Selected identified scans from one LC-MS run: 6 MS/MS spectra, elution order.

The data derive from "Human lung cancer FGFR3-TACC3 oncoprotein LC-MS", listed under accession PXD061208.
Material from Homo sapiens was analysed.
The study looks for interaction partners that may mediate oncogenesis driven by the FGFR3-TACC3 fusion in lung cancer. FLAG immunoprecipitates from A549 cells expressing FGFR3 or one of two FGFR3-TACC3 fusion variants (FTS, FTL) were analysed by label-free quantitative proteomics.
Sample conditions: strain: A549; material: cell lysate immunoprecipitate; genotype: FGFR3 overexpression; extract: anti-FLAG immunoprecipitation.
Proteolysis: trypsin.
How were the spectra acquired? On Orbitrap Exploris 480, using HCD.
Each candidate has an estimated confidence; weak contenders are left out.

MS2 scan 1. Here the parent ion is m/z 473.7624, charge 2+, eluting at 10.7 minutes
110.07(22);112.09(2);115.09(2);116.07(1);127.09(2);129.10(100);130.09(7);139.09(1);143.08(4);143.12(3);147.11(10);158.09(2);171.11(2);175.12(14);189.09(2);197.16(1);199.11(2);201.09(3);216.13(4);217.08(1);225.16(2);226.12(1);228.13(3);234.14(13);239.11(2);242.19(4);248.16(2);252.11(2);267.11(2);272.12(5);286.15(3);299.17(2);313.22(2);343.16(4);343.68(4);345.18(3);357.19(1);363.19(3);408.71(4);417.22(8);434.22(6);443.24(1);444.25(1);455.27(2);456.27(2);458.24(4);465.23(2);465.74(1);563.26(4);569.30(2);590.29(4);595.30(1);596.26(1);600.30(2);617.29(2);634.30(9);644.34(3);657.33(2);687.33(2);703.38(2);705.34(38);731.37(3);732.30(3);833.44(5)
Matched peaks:
129.10  y1-H2O
705.34  y7
234.14  y2
147.11  y1
634.30  y6
417.22  y8^2
130.09  y1-NH3
434.22  y4
272.12  int. AAE
833.44  y8
242.19  b2
216.13  y2-H2O
343.16  int. AAEA
408.71  y8-NH3^2
563.26  y5
363.19  y3
345.18  y3-H2O
687.33  y7-H2O
225.16  b2-NH3
313.22  b3
Assignment: LKAAEAESK, very high
Modifications: none
Matched intensity: 66%
Observed mass: 945.510 Da
Order not shown by the fragments: none

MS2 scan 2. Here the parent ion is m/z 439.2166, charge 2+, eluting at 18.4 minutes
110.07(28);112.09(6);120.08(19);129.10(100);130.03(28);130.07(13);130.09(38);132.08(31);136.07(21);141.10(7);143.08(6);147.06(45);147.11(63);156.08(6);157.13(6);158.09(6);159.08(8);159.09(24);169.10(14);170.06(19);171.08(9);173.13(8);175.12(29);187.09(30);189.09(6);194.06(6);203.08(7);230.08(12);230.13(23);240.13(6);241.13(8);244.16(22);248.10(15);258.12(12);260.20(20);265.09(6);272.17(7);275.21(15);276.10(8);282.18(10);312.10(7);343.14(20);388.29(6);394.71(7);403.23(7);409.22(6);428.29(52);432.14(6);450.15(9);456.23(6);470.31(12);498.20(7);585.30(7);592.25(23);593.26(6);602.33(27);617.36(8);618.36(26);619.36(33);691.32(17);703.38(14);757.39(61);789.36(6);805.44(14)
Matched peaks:
129.10  y1-H2O
147.11  y1
428.29  y4
147.06  a1
130.09  y1-NH3
602.33  y5
343.14  int. C[+71.0371]PA
260.20  y2
248.10  a2
703.38  y6
282.18  int. PAL
450.15  b3
276.10  b2
585.30  y5-NH3
456.23  int. C[+71.0371]PAL
432.14  b3-H2O
Assignment: C[+71.0371]TC[+71.0371]PALK, high
Observed mass: 876.419 Da

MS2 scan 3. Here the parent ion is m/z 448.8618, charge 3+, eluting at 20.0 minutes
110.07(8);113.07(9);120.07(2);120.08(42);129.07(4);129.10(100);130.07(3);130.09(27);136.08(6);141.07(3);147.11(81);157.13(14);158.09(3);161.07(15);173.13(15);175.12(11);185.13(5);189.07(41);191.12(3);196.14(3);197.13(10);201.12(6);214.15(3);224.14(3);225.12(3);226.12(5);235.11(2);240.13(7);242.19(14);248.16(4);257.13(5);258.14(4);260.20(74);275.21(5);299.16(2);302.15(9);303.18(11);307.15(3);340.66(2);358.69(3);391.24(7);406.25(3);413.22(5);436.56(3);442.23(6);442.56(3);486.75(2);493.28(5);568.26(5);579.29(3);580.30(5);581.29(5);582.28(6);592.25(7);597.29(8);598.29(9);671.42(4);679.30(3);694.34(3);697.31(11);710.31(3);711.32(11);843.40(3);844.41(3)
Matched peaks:
175.12  y1
303.18  y2
110.07  imm(H)
592.25  y4
141.07  b2-H2O
158.09  y1-NH3
Assignment: ASDHGWVC[+71.0371]DQR, high
Observed mass: 1343.564 Da

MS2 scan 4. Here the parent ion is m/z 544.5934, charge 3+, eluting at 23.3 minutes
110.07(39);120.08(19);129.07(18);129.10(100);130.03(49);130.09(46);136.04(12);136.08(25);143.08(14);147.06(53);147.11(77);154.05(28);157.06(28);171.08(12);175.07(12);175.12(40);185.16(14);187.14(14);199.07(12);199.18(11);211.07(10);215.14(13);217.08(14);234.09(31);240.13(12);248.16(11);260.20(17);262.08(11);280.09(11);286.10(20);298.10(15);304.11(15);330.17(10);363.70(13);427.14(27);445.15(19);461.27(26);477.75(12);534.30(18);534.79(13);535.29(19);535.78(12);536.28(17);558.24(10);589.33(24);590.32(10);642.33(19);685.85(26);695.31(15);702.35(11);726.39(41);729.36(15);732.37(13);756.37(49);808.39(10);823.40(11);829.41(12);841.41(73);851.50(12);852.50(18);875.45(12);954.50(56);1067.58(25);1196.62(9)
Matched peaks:
129.10  y1-H2O
147.11  y1
841.41  y7
954.50  y8
147.06  a1
130.09  y1-NH3
726.39  y6
110.07  imm(H)
234.09  a2
157.06  int. SS-H2O
461.27  y4
685.85  y12^2
1067.58  y9
589.33  y5
286.10  int. SSE-H2O
642.33  y11^2
534.30  y9^2
260.20  y2
304.11  int. SSE
729.36  y13^2
363.70  y6^2
175.07  int. SS
477.75  y8^2
262.08  b2
823.40  y7-H2O
1196.62  y10
Assignment: C[+71.0371]SSSELIDHQSNLK, high
Observed mass: 1630.758 Da

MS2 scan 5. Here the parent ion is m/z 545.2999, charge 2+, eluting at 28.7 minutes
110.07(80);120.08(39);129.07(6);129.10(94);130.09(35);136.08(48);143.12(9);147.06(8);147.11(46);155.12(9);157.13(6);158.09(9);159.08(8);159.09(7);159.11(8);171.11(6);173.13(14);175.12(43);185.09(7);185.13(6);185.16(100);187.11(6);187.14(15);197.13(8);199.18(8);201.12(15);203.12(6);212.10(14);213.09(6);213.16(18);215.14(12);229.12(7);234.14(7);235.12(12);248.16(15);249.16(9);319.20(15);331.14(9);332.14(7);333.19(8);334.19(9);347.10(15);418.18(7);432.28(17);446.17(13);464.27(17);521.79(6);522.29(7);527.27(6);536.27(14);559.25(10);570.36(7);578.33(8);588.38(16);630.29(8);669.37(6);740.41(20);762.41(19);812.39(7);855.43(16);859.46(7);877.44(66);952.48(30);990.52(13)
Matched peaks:
185.16  a2
129.10  y1-H2O
877.44  y8
147.11  y1
130.09  y1-NH3
762.41  y7
213.16  b2
432.28  y4
588.38  y6
248.16  y2
347.10  int. DC[+71.0371]G
319.20  y3
446.17  int. DC[+71.0371]GV
990.52  y9
559.25  b5
331.14  int. C[+71.0371]GV
570.36  y6-H2O
Assignment: VIDC[+71.0371]GVLATK, high
Observed mass: 1088.585 Da

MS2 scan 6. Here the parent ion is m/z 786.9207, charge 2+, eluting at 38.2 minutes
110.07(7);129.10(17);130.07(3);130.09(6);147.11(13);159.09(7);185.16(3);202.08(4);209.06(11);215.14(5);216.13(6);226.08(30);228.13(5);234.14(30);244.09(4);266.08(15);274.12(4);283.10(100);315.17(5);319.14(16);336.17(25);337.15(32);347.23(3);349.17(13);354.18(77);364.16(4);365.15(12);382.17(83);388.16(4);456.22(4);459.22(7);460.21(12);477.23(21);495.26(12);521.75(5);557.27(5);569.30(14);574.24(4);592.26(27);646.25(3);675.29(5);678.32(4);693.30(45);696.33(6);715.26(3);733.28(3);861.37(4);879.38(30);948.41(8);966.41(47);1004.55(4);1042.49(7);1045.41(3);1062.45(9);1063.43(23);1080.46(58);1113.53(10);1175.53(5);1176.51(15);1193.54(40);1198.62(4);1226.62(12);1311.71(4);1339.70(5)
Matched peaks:
234.14  y2
129.10  y1-H2O
569.30  b5
147.11  y1
1226.62  b11
1113.53  b10
1042.49  b9
130.09  y1-NH3
216.13  y2-H2O
557.27  b10^2
521.75  b9^2
1339.70  b12
1311.71  a12
1198.62  y11-H2O
1004.55  y9
347.23  y3
Assignment: SLRPDPNFDALISK, high
Modifications: none
Matched intensity: 14%
Observed mass: 1571.827 Da
Order not shown by the fragments: S1-D5, P6-D9